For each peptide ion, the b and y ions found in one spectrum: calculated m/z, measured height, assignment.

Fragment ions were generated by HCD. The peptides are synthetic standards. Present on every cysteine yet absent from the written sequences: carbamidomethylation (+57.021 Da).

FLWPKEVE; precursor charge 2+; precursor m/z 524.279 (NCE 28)
148.060 15 y1
247.129 3 y2
261.160 32 b2
376.171 1 y3
394.203 13 y6++
447.239 5 b3
504.266 15 y4
601.319 100 y5
787.398 99 y6
801.429 7 b6
900.498 11 b7

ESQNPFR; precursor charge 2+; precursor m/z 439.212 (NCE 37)
175.119 46 y1
322.187 15 y2
419.240 100 y3
533.283 35 y4
661.342 11 y5
748.374 7 y6

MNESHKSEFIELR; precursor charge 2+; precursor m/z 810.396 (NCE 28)
175.119 30 y1
246.091 19 b2
288.203 50 y2
375.133 13 b3
417.246 15 y3
579.817 25 y9++
599.224 22 b5
623.333 41 y10++
666.798 8 b11++
677.398 18 y5
687.854 23 y11++
727.319 41 b6
744.876 23 y12++
806.441 10 y6
893.473 100 y7
1021.568 56 y8
1158.627 21 y9
1245.659 14 y10
1332.589 23 b11
1374.701 11 y11

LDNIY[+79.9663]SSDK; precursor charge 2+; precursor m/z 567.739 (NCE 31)
147.113 8 y1
229.118 37 b2
262.140 7 y2
343.161 33 b3
349.172 9 y3
396.662 3 y6++
436.204 24 y4
453.684 3 y7++
456.245 4 b4
679.233 100 y5
699.275 4 b5
792.318 29 y6
906.360 66 y7
1021.387 57 y8

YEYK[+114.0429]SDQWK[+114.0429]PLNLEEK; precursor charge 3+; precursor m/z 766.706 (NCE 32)
147.113 6 y1
276.155 7 y2
293.113 27 b2
405.198 5 y3
421.735 5 y7++
456.177 3 b3
518.282 5 y4
542.803 4 y8++
632.325 14 y5
698.314 4 b4
728.828 2 b9++
745.409 6 y6
757.386 2 y11++
785.346 2 b5
842.462 100 y7
900.373 4 b6
921.971 4 y13++
1003.503 5 y14++
1028.432 3 b7
1084.600 14 y8
1214.511 5 b8
1456.649 2 b9

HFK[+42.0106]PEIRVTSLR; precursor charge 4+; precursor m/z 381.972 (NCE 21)
175.119 3 y1
228.124 17 b3++
285.135 24 b2
288.203 7 y2
317.512 2 b7+++
341.171 2 b5++
357.549 43 y9+++
366.230 13 y6++
375.235 16 y3
422.772 78 y7++
455.240 57 b3
475.764 4 b7++
487.293 37 y8++
525.298 8 b8++
535.819 100 y9++
575.351 3 y5
575.822 2 b9++
681.336 2 b5

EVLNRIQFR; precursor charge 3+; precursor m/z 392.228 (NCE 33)
175.119 15 y1
229.118 2 b2
322.187 10 y2
360.219 13 y5++
417.241 93 y6++
450.246 15 y3
473.783 100 y7++
523.317 7 y8++
563.330 15 y4

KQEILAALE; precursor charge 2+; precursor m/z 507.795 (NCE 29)
148.060 60 y1
257.161 2 b2
261.145 44 y2
306.689 1 b5++
332.182 3 y3
342.208 9 b6++
377.727 9 b7++
386.203 2 b3
403.219 2 y4
499.287 7 b4
612.372 11 b5
683.409 31 b6
754.446 100 b7
867.530 25 b8

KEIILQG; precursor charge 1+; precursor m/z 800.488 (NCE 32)
204.098 17 y2
258.145 33 b2
317.182 12 y3
371.229 94 b3
484.313 100 b4
597.397 55 b5
725.456 25 b6

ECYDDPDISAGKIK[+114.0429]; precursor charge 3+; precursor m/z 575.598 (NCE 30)
131.081 7 y1++
261.156 11 y1
290.081 16 b2
315.700 4 y5++
415.758 4 y7++
453.144 3 b3
502.335 8 y3
521.798 15 y9++
559.356 49 y4
568.171 3 b4
630.393 43 y5
683.198 28 b5
717.425 100 y6
830.509 15 y7
895.277 29 b7
945.536 6 y8
1042.589 4 y9

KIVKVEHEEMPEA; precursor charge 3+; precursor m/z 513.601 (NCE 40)
219.098 3 y2
242.186 8 b2
316.150 16 y3
341.255 9 b3
417.763 9 b7++
469.350 2 b4
482.285 28 b8++
546.806 100 b9++
568.418 3 b5
612.326 25 b10++
660.853 1 b11++
697.461 2 b6
834.520 3 b7
963.562 2 b8
1092.605 5 b9
1223.645 2 b10

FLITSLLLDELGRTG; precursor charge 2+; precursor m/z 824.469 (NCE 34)
177.087 3 y2
261.160 100 b2
333.188 8 y3
374.244 14 b3
390.210 25 y4
475.292 7 b4
503.294 21 y5
562.324 8 b5
632.336 43 y6
675.408 6 b6
747.363 43 y7
788.492 2 b7
860.447 57 y8
973.531 54 y9
1086.615 22 y10
1173.647 34 y11
1274.695 52 y12
1387.779 21 y13
1500.863 1 y14